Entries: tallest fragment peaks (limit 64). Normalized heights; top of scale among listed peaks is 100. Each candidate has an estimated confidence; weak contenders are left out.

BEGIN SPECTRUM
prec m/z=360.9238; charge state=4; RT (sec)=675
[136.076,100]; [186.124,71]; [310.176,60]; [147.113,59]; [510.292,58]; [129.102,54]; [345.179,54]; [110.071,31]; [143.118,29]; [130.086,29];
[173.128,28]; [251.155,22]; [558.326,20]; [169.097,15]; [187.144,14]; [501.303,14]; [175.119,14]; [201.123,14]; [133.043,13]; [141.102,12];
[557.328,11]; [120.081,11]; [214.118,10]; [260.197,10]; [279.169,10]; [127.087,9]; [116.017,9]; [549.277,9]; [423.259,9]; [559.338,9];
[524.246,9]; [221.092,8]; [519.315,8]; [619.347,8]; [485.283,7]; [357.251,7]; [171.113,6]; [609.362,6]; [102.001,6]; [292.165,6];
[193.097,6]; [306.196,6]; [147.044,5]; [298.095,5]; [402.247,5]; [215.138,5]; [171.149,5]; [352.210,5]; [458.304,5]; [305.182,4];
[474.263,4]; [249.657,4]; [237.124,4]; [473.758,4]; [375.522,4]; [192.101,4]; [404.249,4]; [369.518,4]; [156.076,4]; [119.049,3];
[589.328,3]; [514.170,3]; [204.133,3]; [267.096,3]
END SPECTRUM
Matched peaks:
147.113,y1
129.102,y1-18
110.071,imm H
130.086,y1-17
133.043,a1
260.197,y2
306.196,y5(2+)
474.263,y8-18(2+)+i
249.657,y4(2+)
473.758,y8-18(2+)
375.522,y9(3+)
Possible peptides:
* C[Carbamidomethyl]GVC[Carbamidomethyl]HTDLHTIK: 60%

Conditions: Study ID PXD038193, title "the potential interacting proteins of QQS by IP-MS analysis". In terms of species, the sample is from Arabidopsis thaliana. Recorded for this sample: material: anthers; time: flower stage 12-15; genotype: QQS overexpression (35S:QQS-Flag); extract: anti-FLAG immunoprecipitation. Proteins were subjected to digestion with trypsin. Fragmentation: HCD; instrument: LTQ.